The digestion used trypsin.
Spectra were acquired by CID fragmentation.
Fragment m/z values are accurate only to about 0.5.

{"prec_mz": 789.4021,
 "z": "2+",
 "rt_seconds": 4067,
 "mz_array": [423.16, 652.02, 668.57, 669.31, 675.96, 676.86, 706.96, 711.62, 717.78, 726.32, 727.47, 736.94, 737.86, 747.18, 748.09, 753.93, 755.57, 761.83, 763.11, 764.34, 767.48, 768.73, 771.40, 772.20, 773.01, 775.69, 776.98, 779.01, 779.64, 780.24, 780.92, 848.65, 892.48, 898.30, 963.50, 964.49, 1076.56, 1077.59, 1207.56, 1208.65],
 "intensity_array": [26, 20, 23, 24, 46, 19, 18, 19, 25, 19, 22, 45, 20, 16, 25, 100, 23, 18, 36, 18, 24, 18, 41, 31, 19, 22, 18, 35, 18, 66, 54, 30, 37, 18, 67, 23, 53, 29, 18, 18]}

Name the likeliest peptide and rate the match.
ANGQMLAINEIFEK, secure

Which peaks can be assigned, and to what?
y3: 423.16
y11^2: 668.57
b7-17: 669.31
y13^2: 753.93
precursor-18^2: 780.24
y7: 892.48
y8: 963.50
y8 isotope: 964.49
y9: 1076.56
y9 isotope: 1077.59
y10: 1207.56

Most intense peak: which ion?
m/z 753.93 = y13^2; the last 13 residues (NGQMLAINEIFEK), charge 2+.

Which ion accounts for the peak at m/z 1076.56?
At m/z 1076.56 the ion is y9, which denotes the last 9 residues (LAINEIFEK), charge 1+.